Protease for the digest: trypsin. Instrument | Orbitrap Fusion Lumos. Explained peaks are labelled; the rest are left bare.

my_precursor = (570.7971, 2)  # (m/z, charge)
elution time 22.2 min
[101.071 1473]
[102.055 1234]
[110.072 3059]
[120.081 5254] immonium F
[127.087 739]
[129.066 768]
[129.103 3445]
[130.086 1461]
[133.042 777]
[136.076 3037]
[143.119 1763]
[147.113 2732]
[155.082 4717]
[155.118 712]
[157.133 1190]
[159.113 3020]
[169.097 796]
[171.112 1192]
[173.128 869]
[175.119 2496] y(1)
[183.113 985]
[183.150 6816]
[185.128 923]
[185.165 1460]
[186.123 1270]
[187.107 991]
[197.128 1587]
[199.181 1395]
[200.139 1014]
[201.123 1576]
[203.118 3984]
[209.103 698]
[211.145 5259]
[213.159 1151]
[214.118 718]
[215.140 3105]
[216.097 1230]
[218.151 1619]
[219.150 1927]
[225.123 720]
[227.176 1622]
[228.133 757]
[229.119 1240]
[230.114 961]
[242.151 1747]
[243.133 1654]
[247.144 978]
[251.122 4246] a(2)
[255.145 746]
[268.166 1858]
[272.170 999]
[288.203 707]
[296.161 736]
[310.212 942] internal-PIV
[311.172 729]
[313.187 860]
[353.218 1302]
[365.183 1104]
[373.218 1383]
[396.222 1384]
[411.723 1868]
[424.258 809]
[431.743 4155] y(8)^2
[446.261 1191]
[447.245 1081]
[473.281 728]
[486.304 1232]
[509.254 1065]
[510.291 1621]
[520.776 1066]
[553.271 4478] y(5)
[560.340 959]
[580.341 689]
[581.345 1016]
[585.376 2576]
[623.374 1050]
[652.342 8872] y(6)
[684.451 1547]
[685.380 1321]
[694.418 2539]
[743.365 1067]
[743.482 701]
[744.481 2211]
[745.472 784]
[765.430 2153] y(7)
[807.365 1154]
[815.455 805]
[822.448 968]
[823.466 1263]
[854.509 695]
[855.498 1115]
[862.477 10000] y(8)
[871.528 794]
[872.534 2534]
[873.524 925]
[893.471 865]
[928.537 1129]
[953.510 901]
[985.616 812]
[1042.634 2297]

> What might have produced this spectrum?
FMPIVGFSSR, probability 0.99

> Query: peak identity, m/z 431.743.
At m/z 431.743: y(8)^2, corresponding to the last 8 residues (PIVGFSSR), charge 2+.

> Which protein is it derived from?
Heme transport protein HutA (VC_A0576, Q9KM13), residues 566 to 575.

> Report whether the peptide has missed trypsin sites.
No site was missed.